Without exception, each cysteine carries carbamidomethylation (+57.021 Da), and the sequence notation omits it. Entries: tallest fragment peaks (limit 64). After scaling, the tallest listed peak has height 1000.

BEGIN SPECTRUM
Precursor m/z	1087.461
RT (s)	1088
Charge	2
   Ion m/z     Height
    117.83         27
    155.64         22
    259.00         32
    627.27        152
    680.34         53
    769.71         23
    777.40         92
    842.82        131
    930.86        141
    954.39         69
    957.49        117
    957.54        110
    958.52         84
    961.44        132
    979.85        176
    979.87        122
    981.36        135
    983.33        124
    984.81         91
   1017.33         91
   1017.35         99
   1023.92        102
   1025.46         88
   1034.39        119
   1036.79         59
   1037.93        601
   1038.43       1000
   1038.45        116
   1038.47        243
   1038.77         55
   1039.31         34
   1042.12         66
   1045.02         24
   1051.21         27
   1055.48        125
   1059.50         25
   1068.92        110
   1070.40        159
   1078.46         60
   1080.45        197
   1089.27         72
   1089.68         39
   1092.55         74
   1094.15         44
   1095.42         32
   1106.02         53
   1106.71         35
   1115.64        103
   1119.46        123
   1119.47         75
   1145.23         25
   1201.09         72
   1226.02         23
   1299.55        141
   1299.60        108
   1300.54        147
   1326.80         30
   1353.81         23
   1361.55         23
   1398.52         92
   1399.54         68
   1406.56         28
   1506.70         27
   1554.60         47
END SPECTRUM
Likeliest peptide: SQESGGTESAANPT(ph)PS(ph)PIRK (about even)
Precursor neutral mass: 2172.907 Da
Fragment matches: 680.34 is y5; 777.40 is y6; 1055.48 is y8; 1119.46 is b12; 957.49 is y8-H3PO4; 1038.45 is y8-NH3; 1299.55 is b14-H3PO4; 1038.47 is prec-H3PO4²⁺; 1078.46 is prec-H2O²⁺

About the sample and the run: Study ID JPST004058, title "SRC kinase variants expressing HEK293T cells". The biological material was derived from Homo sapiens. Recorded for this sample: strain: HEK293T; material: cell lysate; extract: TiO2 phosphopeptide enrichment; genotype: GFP only (control). Proteins were proteolysed with trypsin.